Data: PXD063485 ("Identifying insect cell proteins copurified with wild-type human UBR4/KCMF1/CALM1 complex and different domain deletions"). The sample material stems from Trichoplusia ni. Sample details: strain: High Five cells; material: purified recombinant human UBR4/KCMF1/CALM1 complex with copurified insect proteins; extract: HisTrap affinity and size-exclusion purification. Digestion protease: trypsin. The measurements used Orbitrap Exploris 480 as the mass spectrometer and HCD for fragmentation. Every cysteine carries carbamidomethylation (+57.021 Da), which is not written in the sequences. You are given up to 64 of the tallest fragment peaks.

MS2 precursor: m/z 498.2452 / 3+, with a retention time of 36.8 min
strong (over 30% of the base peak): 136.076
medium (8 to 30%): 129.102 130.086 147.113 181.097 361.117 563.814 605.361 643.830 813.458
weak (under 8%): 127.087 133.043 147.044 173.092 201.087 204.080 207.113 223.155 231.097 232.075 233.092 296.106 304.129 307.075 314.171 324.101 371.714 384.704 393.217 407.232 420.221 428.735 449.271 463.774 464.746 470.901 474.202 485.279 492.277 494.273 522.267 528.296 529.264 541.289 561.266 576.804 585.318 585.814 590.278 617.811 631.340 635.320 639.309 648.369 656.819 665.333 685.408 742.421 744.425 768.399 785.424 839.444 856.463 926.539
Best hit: no peptide assigned